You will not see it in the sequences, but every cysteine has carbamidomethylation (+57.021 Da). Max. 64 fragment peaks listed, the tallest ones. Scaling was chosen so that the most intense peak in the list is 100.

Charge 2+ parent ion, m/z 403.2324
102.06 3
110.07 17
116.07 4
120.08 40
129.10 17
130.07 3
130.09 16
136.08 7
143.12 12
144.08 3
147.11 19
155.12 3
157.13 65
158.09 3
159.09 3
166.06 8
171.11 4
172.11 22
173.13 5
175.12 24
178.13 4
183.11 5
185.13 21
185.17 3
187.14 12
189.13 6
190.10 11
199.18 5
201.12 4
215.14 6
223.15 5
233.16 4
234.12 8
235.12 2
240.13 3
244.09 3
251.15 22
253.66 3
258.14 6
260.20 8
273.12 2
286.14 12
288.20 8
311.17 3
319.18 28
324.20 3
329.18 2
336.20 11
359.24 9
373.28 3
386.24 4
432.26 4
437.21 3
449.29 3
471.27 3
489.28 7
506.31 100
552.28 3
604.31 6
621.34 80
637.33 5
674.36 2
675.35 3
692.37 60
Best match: LADGLFR[+14.0157]
Confidence in the match: more likely than not
Fragment matches:
102.06 3 none
110.07 17 none
116.07 4 none
120.08 40 immonium F
129.10 17 none
130.07 3 none
130.09 16 none
136.08 7 none
143.12 12 int. GL-CO
144.08 3 none
147.11 19 none
155.12 3 none
157.13 65 a2+
158.09 3 none
159.09 3 none
166.06 8 none
171.11 4 int. GL
172.11 22 y1-NH3+
173.13 5 none
175.12 24 none
178.13 4 none
183.11 5 none
185.13 21 b2+
185.17 3 none
187.14 12 none
189.13 6 y1+
190.10 11 none
199.18 5 none
201.12 4 none
215.14 6 none
223.15 5 none
233.16 4 none
234.12 8 none
235.12 2 none
240.13 3 none
244.09 3 int. ADG
251.15 22 none
253.66 3 y4++
258.14 6 none
260.20 8 none
273.12 2 none
286.14 12 int. DGL
288.20 8 none
311.17 3 y5++
319.18 28 y2-NH3+
324.20 3 none
329.18 2 none
336.20 11 y2+
359.24 9 none
373.28 3 none
386.24 4 none
432.26 4 y3-NH3+
437.21 3 none
449.29 3 y3+
471.27 3 none
489.28 7 y4-NH3+
506.31 100 y4+
552.28 3 none
604.31 6 y5-NH3+
621.34 80 y5+
637.33 5 none
674.36 2 y6-H2O+
675.35 3 y6-NH3+
692.37 60 y6+

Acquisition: Sample from Neurospora crassa. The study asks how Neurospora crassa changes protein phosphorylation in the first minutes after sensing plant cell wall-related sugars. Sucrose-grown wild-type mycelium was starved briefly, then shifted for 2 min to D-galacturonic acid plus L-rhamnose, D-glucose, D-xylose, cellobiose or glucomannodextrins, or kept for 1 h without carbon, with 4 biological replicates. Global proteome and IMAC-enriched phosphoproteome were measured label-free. Sample conditions: strain: FGSC 2489; genotype: wild type; medium: Vogel's salts, pre-grown on 2% sucrose; treatment: glucomannodextrins; dose: 2 mM; time: 2 minute. The digest was prepared with trypsin. Acquired on Q Exactive.